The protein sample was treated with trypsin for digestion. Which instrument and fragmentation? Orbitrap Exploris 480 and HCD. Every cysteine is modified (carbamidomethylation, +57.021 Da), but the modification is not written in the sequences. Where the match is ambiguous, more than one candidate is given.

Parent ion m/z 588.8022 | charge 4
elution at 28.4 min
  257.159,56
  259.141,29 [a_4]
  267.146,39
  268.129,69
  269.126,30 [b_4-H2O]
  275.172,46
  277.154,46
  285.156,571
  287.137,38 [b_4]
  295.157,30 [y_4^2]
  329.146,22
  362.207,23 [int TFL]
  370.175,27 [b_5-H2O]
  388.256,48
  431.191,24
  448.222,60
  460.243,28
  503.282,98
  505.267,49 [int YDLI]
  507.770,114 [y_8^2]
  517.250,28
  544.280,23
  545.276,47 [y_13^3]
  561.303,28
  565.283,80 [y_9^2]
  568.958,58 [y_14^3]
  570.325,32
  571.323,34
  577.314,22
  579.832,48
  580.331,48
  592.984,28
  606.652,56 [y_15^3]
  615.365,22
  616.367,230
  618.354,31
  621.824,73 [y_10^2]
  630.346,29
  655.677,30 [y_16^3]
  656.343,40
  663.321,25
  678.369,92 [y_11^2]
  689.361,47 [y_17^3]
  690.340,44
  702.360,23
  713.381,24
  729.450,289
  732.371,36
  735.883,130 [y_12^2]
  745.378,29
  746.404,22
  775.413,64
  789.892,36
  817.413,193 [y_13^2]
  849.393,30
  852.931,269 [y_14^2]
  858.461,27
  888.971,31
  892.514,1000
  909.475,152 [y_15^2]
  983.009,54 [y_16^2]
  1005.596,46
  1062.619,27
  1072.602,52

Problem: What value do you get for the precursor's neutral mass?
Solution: The calculation (m/z − 1.00728) × 4 returns 2351.180 Da.

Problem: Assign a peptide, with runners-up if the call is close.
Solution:
1. TGGATFLAYDLIDKAPEERER 99%
Apparently also in the isolation window: NGIYIIDLQK/2 at m/z 588.83, with y_2 275.172, b_3 285.156, y_3 388.256, b_4 448.222, y_4 503.282, b_5 561.303, y_5 616.367, y_6 729.450, y_7 892.514, y_8 1005.596, y_9 1062.619